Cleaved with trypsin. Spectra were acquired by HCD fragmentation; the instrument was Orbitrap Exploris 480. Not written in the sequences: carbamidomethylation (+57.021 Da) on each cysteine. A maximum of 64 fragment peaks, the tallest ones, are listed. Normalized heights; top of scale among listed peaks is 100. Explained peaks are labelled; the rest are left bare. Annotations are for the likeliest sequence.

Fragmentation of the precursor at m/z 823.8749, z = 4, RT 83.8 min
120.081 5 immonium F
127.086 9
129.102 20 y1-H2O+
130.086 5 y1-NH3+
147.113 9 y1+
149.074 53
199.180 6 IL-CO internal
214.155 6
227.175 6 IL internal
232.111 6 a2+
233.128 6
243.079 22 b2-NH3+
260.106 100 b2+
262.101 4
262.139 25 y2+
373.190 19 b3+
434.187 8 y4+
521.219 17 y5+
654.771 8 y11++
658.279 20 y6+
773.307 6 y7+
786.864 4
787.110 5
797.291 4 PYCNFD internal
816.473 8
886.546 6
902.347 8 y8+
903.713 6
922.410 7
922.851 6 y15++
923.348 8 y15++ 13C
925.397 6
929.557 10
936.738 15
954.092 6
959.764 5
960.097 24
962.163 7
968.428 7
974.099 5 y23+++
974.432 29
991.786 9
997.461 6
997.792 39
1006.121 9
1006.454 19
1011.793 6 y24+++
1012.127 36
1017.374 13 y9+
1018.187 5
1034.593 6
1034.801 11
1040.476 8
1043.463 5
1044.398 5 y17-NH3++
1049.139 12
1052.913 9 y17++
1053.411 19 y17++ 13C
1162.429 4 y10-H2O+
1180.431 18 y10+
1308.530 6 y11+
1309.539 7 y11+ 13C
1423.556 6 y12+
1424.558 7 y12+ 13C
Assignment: MQILVERFK[Carbamyl]PYCNFDKYDEDHSGDDK
Assignment confidence: 0.85
Alternatives: something unlisted (confidence 0.15)
Modified residues: carbamylation on K9 | Formula: C143H210N38O48S2 | Calculated mass: 3291.4601 Da | Bond coverage: 15 of 25 | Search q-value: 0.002 | Order not shown by the fragments: M1-Q2, L4-K9, P10-Y11, C12-F14, G23-D24